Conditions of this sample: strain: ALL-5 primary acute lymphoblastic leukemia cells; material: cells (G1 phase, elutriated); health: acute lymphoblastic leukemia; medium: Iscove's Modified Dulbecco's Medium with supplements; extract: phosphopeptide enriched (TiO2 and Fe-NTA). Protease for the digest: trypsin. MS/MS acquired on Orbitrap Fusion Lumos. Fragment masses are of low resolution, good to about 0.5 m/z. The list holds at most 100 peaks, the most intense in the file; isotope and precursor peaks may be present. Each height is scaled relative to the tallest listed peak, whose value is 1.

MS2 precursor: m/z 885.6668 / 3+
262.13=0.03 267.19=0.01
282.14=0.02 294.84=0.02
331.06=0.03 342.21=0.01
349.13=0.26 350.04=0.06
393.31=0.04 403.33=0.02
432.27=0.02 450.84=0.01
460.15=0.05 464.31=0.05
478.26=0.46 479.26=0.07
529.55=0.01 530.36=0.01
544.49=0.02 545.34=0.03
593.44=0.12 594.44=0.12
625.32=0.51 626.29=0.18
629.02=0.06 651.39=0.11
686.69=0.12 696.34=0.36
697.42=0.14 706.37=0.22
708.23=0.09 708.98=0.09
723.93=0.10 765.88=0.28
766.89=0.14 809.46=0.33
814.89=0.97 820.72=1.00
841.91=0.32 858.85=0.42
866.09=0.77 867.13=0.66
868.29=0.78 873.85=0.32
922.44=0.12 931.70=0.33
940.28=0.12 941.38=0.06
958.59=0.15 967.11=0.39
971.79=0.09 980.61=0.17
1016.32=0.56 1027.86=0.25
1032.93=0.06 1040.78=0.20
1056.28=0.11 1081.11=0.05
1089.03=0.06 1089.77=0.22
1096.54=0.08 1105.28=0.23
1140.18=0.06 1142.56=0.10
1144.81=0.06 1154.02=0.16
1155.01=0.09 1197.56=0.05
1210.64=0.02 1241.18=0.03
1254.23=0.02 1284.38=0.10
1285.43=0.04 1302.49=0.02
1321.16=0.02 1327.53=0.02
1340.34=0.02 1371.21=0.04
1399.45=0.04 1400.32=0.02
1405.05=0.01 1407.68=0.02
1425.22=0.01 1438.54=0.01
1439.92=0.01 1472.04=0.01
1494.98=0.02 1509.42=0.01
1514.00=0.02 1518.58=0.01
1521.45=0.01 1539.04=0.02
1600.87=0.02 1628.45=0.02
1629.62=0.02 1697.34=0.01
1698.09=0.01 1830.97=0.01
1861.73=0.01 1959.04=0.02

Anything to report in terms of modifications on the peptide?
Affirmative: a TMT 6/10/11-plex tag on the N-terminus, phosphorylation on S5 and phosphorylation on S6.

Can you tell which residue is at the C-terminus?
That is arginine (R).

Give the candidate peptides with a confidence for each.
[+229.1629]-YAEIS[+79.9663]S[+79.9663]DEDNDSDEAFESSR (confidence 0.99)

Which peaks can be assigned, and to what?
y2	262.13
y3-H2O	331.06
y3	349.13
y3 M+1	350.04
b1	393.31
y4-H2O	460.15
b2	464.31
y4	478.26
y4 M+1	479.26
b3	593.44
y5	625.32
y5 M+1	626.29
y11²⁺	629.02
b9-H3PO4²⁺	651.39
y12²⁺	686.69
y6	696.34
y6 M+1	697.42
b4	706.37
b10-H3PO4²⁺	708.23
b11-H3PO4²⁺	765.88
b12-H3PO4²⁺	809.46
b11²⁺	814.89
y8-H2O	922.44
b14-H3PO4²⁺	931.70
y8	940.28
y8 M+1	941.38
b15-H3PO4²⁺	967.11
b14-H2O²⁺ or b14-NH3²⁺	971.79
b14²⁺	980.61
b15²⁺	1016.32
b16-H3PO4²⁺	1040.78
b16²⁺	1089.77
y18²⁺	1096.54
b17-H3PO4²⁺	1105.28
y10	1142.56
b17-H2O²⁺	1144.81
b17²⁺	1154.02
b18²⁺	1197.56
b19²⁺	1241.18
b8	1284.38
b8 M+1	1285.43
b9	1399.45
b9 M+1	1400.32
b11	1628.45
b11 M+1	1629.62
b14-H3PO4	1861.73

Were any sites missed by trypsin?
None.

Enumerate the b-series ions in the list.
b1, b2, b3, b4, b8, b9, b11, b14, b15, b16, b17, b18 and b19.

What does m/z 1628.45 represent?
That's b11 at m/z 1628.45, in other words the first 11 residues (YAEISSDEDND), charge 1+.

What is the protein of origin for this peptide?
Nipped-B-like protein (NIPBL, Q6KC79), residues 1085 to 1104.